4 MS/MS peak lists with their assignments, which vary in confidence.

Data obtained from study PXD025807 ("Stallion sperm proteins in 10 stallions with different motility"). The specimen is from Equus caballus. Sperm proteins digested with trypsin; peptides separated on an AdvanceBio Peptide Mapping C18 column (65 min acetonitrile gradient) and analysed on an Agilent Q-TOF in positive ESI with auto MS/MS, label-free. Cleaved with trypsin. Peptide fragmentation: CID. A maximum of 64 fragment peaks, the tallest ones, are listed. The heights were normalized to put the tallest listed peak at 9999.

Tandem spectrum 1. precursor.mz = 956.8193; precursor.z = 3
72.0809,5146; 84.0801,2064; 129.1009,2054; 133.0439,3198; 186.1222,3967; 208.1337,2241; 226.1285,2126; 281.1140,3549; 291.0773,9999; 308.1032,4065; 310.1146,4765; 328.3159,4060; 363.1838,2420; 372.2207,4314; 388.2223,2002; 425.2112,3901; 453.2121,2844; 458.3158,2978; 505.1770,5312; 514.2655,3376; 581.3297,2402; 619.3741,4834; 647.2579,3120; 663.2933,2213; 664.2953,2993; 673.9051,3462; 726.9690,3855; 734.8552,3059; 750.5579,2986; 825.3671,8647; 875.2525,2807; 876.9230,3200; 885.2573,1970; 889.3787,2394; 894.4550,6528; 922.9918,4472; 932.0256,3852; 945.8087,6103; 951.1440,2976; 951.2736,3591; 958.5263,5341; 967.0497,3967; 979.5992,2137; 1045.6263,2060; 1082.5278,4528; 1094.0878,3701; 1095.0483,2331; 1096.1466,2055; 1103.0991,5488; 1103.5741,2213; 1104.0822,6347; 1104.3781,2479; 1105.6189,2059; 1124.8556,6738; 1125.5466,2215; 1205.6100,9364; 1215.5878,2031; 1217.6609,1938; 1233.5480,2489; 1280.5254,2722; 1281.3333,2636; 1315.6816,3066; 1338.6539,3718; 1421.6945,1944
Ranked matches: {"FC(cam)QNLGSQASTVTEVLELRDPLVYK at M+1": "50%", "FC(cam)QN(deam)LGSQASTVTEVLELRDPLVYK": "5%"}
Precursor neutral mass: 2867.436 Da (M+1 peak)
Assignments for the first candidate: V immonium 72.0809 | K-NH3 immonium 84.0801 | y1-H2O 129.1009 | C(cam) immonium 133.0439 | b2 308.1032 | y5 619.3741 | b5 663.2933 | b5 M+1 664.2953 | y16-NH3^2+ 922.9918 | y17-NH3^2+ 958.5263 | y17^2+ 967.0497 | y20-H2O^2+ 1094.0878 | y20^2+ 1103.0991

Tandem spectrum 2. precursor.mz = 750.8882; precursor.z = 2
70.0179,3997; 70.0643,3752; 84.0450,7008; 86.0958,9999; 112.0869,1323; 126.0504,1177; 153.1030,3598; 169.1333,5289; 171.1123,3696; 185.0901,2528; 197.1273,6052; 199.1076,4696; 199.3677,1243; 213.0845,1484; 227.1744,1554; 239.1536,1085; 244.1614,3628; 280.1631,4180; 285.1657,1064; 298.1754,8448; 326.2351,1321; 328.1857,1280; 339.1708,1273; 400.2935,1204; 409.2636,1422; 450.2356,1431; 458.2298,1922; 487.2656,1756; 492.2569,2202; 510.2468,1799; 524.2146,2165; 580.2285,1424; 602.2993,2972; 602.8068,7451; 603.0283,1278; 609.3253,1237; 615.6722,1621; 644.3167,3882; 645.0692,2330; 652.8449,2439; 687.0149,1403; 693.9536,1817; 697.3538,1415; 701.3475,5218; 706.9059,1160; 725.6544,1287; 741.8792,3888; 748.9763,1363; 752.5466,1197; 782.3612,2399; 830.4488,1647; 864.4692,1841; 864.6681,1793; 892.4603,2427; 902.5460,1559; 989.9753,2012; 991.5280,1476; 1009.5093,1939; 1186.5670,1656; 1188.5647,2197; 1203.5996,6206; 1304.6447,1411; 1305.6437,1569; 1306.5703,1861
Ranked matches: {"VPTPDVSVVDLTCR": "75%"}
Precursor neutral mass: 1499.762 Da
Assignments: P immonium 70.0643 | L/I immonium 86.0958 | R-NH3 immonium 112.0869 | a2 169.1333 | internal PT-CO 171.1123 | internal PD-CO 185.0901 | b2 197.1273 | internal PT 199.1076 | internal PD 213.0845 | b3-H2O 280.1631 | b3 298.1754 | internal VDL 328.1857 | y9-H2O^2+ 487.2656 | y4 492.2569 | b5 510.2468 | y11^2+ 602.2993 | b6 609.3253 | y12-NH3^2+ 644.3167 | y13^2+ 701.3475 | parent-H2O^2+ 741.8792 | y8 892.4603 | y9 991.5280 | b10 1009.5093 | y11-NH3 1186.5670 | y11 1203.5996 | y12 1304.6447 | y12 M+1 1305.6437

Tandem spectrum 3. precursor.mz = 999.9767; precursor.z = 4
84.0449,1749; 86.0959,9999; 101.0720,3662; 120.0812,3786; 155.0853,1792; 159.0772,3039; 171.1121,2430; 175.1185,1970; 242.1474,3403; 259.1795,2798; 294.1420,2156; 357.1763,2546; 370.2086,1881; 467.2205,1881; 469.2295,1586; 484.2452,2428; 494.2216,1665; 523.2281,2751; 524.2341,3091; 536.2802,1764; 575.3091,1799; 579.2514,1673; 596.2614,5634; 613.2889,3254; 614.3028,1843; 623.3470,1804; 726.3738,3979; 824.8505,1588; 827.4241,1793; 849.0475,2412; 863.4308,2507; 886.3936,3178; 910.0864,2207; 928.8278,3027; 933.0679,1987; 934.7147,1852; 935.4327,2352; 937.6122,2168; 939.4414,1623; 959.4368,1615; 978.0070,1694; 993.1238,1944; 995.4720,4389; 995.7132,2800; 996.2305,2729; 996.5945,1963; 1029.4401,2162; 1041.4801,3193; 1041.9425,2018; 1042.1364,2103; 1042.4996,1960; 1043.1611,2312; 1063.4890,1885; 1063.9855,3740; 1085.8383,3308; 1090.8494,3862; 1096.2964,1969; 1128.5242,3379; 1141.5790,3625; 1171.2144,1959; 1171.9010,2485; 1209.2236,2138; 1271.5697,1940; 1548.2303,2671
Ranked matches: {"AGLQNELFFTFSVSSIEPEKGPKPC(cam)ADHN(deam)C(cam)ESSRR at M+1": "50%", "AGLQNELFFTFSVSSIEPEKGPKPC(cam)ADHNC(cam)ESSRR at M+2": "40%"}
Protein: Zona pellucida binding protein (ZPBP, A0A3Q2GWC0) | Precursor neutral mass: 3995.878 Da (M+1 peak)
Assignments for the first candidate: E-H2O immonium 84.0449 | L/I immonium 86.0959 | a2 101.0720 | F immonium 120.0812 | y1 175.1185 | b3 242.1474 | internal NEL 357.1763 | b4 370.2086 | b5-NH3 467.2205 | internal IEPE 469.2295 | b5 484.2452 | b6-NH3 596.2614 | b6 613.2889 | b7 726.3738 | y15^2+ 886.3936 | y24^3+ 910.0864 | parent-NH3^4+ 995.4720 | y18^2+ 1063.4890 | y18^2+ M+1 1063.9855 | y28^3+ 1090.8494 | y29^3+ 1128.5242 | b21^2+ 1141.5790 | y22^2+ 1271.5697

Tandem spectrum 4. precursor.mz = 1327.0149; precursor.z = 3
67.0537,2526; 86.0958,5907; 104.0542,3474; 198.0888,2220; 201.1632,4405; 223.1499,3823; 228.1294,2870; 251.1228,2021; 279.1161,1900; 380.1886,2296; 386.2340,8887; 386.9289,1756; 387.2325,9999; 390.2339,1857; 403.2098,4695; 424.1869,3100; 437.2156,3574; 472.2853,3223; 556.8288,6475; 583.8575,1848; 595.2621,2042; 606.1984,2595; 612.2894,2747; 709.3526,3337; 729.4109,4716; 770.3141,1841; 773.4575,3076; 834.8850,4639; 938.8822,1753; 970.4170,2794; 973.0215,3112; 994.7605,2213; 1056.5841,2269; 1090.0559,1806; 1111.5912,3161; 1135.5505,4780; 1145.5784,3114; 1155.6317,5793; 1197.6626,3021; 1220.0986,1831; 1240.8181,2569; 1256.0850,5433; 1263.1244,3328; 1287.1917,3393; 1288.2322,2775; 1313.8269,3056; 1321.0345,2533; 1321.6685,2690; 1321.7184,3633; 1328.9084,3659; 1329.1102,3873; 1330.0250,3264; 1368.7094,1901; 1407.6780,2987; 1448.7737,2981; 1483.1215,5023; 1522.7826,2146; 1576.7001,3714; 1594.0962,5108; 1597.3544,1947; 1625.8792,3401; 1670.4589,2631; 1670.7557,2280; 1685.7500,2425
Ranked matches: {"HLEGMSDQAIMDLNLPTGIPIVYELDAALKPTKPMR at M+1": "80%"}
Precursor neutral mass: 3978.023 Da (M+1 peak)
Assignments: L/I immonium 86.0958 | M immonium 104.0542 | a2 223.1499 | b3 380.1886 | y3 403.2098 | b4 437.2156 | y10^2+ 556.8288 | y6 729.4109 | b7 770.3141 | b15^2+ 834.8850 | y19^2+ 1056.5841 | y21^2+ 1155.6317 | parent-NH3^3+ 1321.0345 | y26^2+ 1448.7737